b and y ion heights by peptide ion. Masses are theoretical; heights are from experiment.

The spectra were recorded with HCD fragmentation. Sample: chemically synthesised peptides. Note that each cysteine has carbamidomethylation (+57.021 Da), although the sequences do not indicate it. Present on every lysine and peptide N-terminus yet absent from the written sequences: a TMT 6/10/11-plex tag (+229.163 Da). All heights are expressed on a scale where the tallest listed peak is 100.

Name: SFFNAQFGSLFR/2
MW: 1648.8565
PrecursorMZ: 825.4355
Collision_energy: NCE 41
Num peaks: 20
175.119 100 y1
317.202 87 b1
322.187 18 y2
435.271 14 y3
464.271 76 b2
522.303 7 y4
579.325 20 y5
611.339 51 b3
725.382 95 b4
726.393 46 y6
796.419 58 b5
854.452 14 y7
924.478 56 b6
925.489 36 y8
1039.532 19 y9
1071.546 8 b7
1128.568 10 b8
1186.600 24 y10
1215.600 9 b9
1333.669 16 y11

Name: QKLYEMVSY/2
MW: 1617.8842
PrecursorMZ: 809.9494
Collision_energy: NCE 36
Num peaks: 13
182.081 6 y1
269.113 7 y2
496.321 16 b4^2
560.842 100 b5^2
626.362 58 b6^2
675.896 14 b7^2
715.487 4 b2
719.412 7 b8^2
828.571 5 b3
991.634 4 b4
1120.677 11 b5
1251.717 6 b6
1261.670 1 y8

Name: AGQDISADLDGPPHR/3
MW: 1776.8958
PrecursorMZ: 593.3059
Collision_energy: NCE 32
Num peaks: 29
175.119 9 y1
253.645 7 y4^2
282.156 9 y5^2
301.207 3 b1
312.178 3 y2
339.670 3 y6^2
358.229 2 b2
396.212 4 y7^2
409.231 13 y3
453.725 3 y8^2
486.287 14 b3
489.244 3 y9^2
506.283 19 y4
532.760 3 y10^2
563.305 70 y5
589.302 1 y11^2
601.314 100 b4
678.332 42 y6
714.398 31 b5
791.416 16 y7
801.430 15 b6
872.468 5 b7
906.443 24 y8
977.480 14 y9
987.494 31 b8
1064.512 24 y10
1100.578 1 b9
1215.605 5 b10
1272.627 3 b11

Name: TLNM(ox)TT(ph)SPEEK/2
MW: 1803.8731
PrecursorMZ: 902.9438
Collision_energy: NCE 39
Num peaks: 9
331.218 76 b1
376.276 84 y1
444.302 51 b2
505.318 46 y2
558.345 67 b3
634.361 11 y3
705.380 5 b4
731.414 100 y4
818.446 59 y5

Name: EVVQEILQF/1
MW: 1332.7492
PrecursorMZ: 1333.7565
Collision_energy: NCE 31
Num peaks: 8
359.213 13 b1
458.281 24 b2
557.350 28 b3
685.408 30 b4
814.451 100 b5
927.535 73 b6
1040.619 42 b7
1168.677 19 b8

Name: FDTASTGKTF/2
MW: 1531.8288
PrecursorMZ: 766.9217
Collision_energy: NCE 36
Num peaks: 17
267.134 1 y2
377.239 23 b1
492.266 100 b2
593.313 31 b3
624.392 10 y3
633.858 26 b8^2
664.350 35 b4
681.413 31 y4
684.382 15 b9^2
751.382 24 b5
782.461 21 y5
852.430 13 b6
869.493 30 y6
909.452 11 b7
940.530 18 y7
1041.578 32 y8
1156.605 22 y9

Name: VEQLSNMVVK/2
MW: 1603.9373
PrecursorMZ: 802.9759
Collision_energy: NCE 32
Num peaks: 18
329.239 60 b1
376.276 100 y1
458.281 60 b2
475.344 60 y2
574.413 40 y3
586.340 60 b3
699.424 60 b4
705.453 20 y4
786.456 20 b5
819.496 20 y5
900.499 40 b6
906.528 60 y6
1019.612 20 y7
1031.539 40 b7
1130.608 60 b8
1147.671 40 y8
1229.676 40 b9
1276.713 40 y9

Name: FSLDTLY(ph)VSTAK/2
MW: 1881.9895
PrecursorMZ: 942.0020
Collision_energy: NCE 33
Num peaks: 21
376.276 67 y1
377.239 49 b1
447.313 34 y2
464.271 33 b2
548.361 21 y3
577.355 26 b3
635.393 42 y4
692.382 100 b4
734.461 21 y5
793.429 21 b5
906.513 27 b6
977.491 20 y6
1090.575 10 y7
1149.543 14 b7
1191.622 38 y8
1248.611 11 b8
1306.649 12 y9
1335.644 2 b9
1419.733 7 y10
1506.765 10 y11
1507.728 9 b11

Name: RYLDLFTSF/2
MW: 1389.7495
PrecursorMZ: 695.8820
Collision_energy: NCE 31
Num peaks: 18
166.086 21 y1
253.118 35 y2
354.166 7 y3
386.271 4 b1
389.226 100 b4^2
445.768 25 b5^2
501.234 2 y4
519.303 55 b6^2
549.335 2 b2
569.827 59 b7^2
613.343 43 b8^2
614.318 1 y5
662.419 4 b3
777.446 28 b4
890.530 16 b5
1037.598 21 b6
1138.646 9 b7
1225.678 4 b8

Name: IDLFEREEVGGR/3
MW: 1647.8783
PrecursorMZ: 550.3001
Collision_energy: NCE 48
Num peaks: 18
175.119 29 y1
232.140 4 y2
289.162 20 y3
343.254 16 b1
388.230 27 y4
401.712 9 y7^2
458.281 100 b2
502.292 5 b6^2
517.273 16 y5
539.767 3 y9^2
566.814 4 b7^2
571.365 36 b3
596.309 15 y10^2
631.335 6 b8^2
646.315 18 y6
653.823 3 y11^2
718.434 13 b4
847.476 5 b5

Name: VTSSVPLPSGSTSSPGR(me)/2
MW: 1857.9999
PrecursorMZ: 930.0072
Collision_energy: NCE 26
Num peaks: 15
189.135 5 y1
329.239 33 b1
343.209 6 y3
430.286 10 b2
517.318 10 b3
604.350 21 b4
703.419 100 b5
913.556 21 b7
946.459 30 y10
1156.596 90 y12
1255.664 6 y13
1342.696 5 y14
1429.774 5 b13
1516.806 4 b14
1530.776 14 y16

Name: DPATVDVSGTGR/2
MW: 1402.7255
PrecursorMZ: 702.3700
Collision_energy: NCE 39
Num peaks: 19
175.119 12 y1
232.140 3 y2
333.188 3 y3
345.197 100 b1
390.210 5 y4
477.242 8 y5
513.287 9 b3
576.310 65 y6
614.335 13 b4
691.337 8 y7
713.403 6 b5
790.405 4 y8
828.430 35 b6
891.453 7 y9
927.498 5 b7
962.490 4 y10
1014.531 2 b8
1059.543 68 y11
1071.552 2 b9

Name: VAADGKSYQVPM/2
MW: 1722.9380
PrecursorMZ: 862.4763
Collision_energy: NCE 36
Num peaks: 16
247.111 24 y2
329.239 14 b1
346.180 2 y3
400.276 8 b2
471.313 4 b3
500.813 4 b6^2
544.329 8 b7^2
586.340 19 b4
625.861 21 b8^2
643.361 2 b5
689.890 100 b9^2
739.424 27 b10^2
1087.651 1 b7
1138.613 2 y8
1250.714 1 b8
1378.773 2 b9

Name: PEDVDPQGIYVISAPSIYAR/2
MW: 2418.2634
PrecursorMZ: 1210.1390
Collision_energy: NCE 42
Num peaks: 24
175.119 20 y1
246.156 4 y2
327.223 1 b1
409.219 5 y3
456.266 20 b2
522.303 2 y4
571.292 100 b3
609.336 1 y5
670.361 14 b4
706.388 17 y6
777.425 9 y7
785.388 77 b5
864.457 8 y8
882.441 2 b6
977.541 6 y9
982.510 1 y18^2
1010.499 5 b7
1067.521 12 b8
1076.610 4 y10
1180.605 3 b9
1239.673 5 y11
1343.668 2 b10
1409.779 2 y13
1634.890 22 y15